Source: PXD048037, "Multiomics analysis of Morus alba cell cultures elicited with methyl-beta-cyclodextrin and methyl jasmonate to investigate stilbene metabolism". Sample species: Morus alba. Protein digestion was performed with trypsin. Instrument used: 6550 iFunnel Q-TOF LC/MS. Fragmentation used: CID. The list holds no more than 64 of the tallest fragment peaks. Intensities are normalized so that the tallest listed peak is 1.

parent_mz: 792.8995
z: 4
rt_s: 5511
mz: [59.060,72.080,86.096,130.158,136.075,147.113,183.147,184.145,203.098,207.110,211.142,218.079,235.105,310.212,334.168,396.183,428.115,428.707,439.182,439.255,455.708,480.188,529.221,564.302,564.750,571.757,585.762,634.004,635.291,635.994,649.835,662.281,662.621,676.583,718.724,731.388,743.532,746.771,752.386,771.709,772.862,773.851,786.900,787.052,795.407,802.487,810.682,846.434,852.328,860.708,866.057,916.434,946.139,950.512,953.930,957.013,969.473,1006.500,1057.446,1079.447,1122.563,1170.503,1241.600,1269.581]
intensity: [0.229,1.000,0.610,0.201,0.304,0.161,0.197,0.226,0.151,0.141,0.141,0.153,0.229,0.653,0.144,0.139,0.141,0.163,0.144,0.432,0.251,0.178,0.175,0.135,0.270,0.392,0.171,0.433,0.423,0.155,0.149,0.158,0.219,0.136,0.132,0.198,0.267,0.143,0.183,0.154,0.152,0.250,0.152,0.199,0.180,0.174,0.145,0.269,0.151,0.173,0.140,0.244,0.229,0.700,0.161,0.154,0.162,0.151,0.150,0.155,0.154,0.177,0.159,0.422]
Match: YAVIC[Carbamidomethyl]QENGLVPIVEPEILVDGPHDIEK and a sodium ion in place of a proton (+21.982 Da), position not fixed by the fragments, 0.40
Measured neutral mass: 3167.569 Da
Annotated peaks: {"V immonium": 72.080, "y17^2": 950.512, "internal LVP": 310.212, "L/I immonium": 86.096, "y17^3": 634.004, "internal PIVE": 439.255, "b11": 1269.581, "Y immonium": 136.075, "y8^2": 455.708, "b2": 235.105, "y13^2": 731.388, "y7": 795.407, "b10": 1170.503, "y1": 147.113, "y10": 1122.563, "y14-18^2": 786.900, "b9": 1057.446, "a2": 207.110}